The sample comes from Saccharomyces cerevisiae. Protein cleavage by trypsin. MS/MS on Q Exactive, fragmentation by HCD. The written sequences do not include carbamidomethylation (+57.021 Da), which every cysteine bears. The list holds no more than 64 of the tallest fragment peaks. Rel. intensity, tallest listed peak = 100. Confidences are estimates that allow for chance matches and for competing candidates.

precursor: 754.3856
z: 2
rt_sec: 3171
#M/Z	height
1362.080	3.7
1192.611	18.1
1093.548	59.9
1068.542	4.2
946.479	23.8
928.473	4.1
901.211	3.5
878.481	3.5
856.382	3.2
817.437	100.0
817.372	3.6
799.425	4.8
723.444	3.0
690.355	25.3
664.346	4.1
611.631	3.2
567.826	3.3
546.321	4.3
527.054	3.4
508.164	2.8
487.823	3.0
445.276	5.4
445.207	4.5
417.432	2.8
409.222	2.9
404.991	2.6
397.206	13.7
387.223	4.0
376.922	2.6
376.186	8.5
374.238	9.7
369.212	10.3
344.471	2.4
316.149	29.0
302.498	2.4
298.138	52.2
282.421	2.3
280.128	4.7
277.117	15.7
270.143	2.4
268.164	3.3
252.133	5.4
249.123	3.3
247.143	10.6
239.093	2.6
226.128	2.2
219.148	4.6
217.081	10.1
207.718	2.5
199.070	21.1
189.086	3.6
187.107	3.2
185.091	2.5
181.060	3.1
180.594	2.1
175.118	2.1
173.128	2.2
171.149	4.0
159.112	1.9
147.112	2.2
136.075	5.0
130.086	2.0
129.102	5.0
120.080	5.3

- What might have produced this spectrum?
  ESVVFEPSSTAGGIK [99%]

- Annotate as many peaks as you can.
  120.080: immonium F
129.102: y1-H2O
130.086: y1-NH3
147.112: y1
159.112: SV-CO internal
185.091: PS internal
187.107: SV internal
189.086: a2
199.070: b2-H2O
217.081: b2
219.148: VF-CO internal
247.143: VF internal
249.123: FE-CO internal
277.117: FE internal
298.138: b3-H2O
316.149: b3
374.238: y4
376.186: VFE internal
397.206: b4-H2O
409.222: y9++
445.276: y5
546.321: y6
799.425: y9-H2O
817.437: y9
928.473: y10-H2O
946.479: y10
1093.548: y11
1192.611: y12

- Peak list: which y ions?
  y1, y4, y5, y6, y9, y10, y11 and y12.

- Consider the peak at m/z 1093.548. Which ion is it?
  m/z 1093.548, ion y11, the last 11 residues (FEPSSTAGGIK), charge 1+.